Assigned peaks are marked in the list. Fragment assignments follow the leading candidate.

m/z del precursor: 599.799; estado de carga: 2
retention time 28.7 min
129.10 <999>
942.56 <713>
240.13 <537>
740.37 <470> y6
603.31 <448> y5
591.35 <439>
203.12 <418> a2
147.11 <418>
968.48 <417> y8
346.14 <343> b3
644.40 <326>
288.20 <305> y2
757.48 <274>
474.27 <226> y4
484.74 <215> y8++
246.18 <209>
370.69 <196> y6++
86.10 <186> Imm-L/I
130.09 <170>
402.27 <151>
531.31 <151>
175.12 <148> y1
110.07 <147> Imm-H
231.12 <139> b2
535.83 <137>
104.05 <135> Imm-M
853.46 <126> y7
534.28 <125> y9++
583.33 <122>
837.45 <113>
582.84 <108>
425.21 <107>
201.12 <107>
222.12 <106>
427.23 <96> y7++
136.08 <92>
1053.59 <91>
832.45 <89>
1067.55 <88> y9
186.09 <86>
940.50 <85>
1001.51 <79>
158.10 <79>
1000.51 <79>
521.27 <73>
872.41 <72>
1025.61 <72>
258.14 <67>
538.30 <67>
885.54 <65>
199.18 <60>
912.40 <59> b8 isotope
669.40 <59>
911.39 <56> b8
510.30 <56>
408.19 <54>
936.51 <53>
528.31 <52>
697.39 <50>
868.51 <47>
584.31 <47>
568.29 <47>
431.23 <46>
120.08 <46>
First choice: MVDLHEGEIR 0.99
PTMs: none | Elemental formula: C50H83N15O17S | Matched intensity: 39% | Cleavages seen: 8 of 9 | Precursor neutral mass: 1197.583 Da | Residues the ladder does not order: G7-E8

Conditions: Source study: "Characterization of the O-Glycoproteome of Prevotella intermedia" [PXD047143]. Biological source: Prevotella intermedia ATCC 25611 = DSM 20706. Protease for the digest: trypsin. For these measurements the instrument was Orbitrap Fusion Lumos.